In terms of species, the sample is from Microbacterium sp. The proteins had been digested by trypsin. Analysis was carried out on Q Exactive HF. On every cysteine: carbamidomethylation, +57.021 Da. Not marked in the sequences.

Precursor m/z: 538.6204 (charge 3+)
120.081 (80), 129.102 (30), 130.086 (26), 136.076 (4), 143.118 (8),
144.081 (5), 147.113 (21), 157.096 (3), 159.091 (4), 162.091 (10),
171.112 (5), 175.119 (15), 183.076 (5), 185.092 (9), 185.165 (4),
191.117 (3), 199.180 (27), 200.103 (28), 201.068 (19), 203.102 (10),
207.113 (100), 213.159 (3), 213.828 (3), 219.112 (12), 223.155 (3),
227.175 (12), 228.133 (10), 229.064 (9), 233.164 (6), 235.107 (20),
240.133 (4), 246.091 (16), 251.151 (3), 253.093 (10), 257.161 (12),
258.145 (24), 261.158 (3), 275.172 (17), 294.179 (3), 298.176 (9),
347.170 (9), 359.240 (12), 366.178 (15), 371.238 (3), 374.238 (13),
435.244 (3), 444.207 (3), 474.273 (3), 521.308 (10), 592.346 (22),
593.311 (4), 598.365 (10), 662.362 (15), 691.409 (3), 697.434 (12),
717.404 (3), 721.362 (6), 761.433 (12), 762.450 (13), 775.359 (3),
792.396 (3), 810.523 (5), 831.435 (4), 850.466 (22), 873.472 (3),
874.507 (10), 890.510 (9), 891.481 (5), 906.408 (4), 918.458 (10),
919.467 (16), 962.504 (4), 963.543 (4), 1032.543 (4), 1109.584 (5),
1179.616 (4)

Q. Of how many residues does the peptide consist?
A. 14 residues in total.

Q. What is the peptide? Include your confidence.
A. MNLDHLQAVAFVQK
Probability: 0.99

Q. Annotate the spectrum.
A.
* 120.081 = immonium F
* 129.102 = y_1-H2O
* 130.086 = y_1-NH3
* 147.113 = y_1
* 229.064 = b_2-NH3
* 246.091 = b_2
* 257.161 = y_2-H2O
* 258.145 = y_2-NH3
* 261.158 = y_4²⁺
* 275.172 = y_2
* 366.178 = internal-LDH
* 374.238 = y_3
* 521.308 = y_4
* 592.346 = y_5
* 691.409 = y_6
* 762.450 = y_7
* 890.510 = y_8
* 906.408 = b_8-NH3

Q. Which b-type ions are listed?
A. b2.

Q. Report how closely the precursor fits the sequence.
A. The theoretical value, m/z 538.6205, yields a relative error of -0.1 ppm.

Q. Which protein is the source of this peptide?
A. Triosephosphate isomerase (tpiA, A0A147EZX5, Microbacterium testaceum), residues 15 to 28 (other genes whose proteins hold it: 1).